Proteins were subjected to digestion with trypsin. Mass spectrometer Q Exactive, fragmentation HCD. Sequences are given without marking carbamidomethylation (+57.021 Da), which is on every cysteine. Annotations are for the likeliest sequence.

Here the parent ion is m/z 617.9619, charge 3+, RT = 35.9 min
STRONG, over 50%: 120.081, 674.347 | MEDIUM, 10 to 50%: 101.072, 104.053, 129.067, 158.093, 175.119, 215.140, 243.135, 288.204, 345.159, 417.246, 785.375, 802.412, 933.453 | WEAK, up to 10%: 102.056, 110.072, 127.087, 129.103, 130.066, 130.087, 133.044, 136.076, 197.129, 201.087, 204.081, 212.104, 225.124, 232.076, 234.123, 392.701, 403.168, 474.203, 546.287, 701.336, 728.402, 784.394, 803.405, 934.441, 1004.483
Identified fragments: 175.119 [y1 +R], 288.204 [y2 +I], 417.246 [y3 +E], 546.287 [y4 +E], 674.347 [y6 +GA], 802.412 [y7 +Q], 933.453 [y8 +M], 1004.483 [y9 +A], 243.135 [b2 +IE], 403.168 [b3 +C], 474.203 [b4 +A], 701.336 [b6 +LN], 158.093 [y1-NH3], 784.394 [y7-H2O], 785.375 [y7-NH3], 392.701 [y7-H2O++], 225.124 [b2-H2O], 215.140 [a2], 129.067 [internal-GA], 201.087 [internal-AE], 204.081 [internal-CA-CO], 232.076 [internal-CA], 345.159 [internal-CAL], 101.072 [imm. Q], 102.056 [imm. E], 104.053 [imm. M], 120.081 [imm. F], 133.044 [imm. C(cam)]
Suggested sequence: IECALNFAMQGAEEIR (prob. 99%)
Modifications: only the fixed ones; Formula: C78H126N22O26S2; Calculated monoisotopic mass: 1850.8655 Da; Mass error: -0.9 ppm; Explained intensity: 89%; Bonds covered: 12 of 15; Precursor neutral mass: 1850.864 Da; Residues the ladder does not order: I1-E2, L5-N6, G11-A12